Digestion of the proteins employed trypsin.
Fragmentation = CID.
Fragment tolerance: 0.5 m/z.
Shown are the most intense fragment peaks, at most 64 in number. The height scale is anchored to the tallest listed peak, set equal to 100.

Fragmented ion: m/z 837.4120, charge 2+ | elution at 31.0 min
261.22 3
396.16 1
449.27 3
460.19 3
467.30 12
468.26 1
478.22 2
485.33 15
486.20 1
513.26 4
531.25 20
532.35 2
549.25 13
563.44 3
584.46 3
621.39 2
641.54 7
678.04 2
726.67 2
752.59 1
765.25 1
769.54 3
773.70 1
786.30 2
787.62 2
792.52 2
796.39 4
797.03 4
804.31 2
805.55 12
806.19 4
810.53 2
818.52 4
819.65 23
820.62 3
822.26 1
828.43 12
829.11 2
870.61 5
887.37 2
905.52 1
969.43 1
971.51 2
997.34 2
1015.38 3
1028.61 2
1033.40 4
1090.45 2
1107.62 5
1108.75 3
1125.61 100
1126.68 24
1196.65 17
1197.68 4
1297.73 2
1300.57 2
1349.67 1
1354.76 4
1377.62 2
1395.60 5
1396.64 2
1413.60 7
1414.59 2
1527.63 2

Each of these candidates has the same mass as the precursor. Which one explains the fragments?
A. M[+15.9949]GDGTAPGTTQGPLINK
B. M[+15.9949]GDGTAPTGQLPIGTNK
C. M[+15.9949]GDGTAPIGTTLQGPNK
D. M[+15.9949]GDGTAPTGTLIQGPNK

A, M[+15.9949]GDGTAPGTTQGPLINK. Per candidate, the matched b and y ions number 23 for A, 15 for B, 12 for C and 16 for D.

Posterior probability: 99%
Annotated peaks: y2 = 261.22 | b5-18 = 460.19 | b5 = 478.22 | b6-18 = 531.25 | b6-18 iso1 = 532.35 | b6 = 549.25 | y11(2+) = 563.44 | y5 = 584.46 | y6 = 641.54 | y7 = 769.54 | b9-18 = 786.30 | b9 = 804.31 | parent-18(2+) = 828.43 | y8 = 870.61 | b10-18 = 887.37 | b11-18 = 1015.38 | y10 = 1028.61 | b11 = 1033.40 | b12 = 1090.45 | y11-18 = 1107.62 | y11-18 iso1 = 1108.75 | y11 = 1125.61 | y11 iso1 = 1126.68 | y12 = 1196.65 | y12 iso1 = 1197.68 | y13 = 1297.73 | b14 = 1300.57 | y14 = 1354.76 | b15-18 = 1395.60 | b15 = 1413.60 | b15 iso1 = 1414.59 | b16 = 1527.63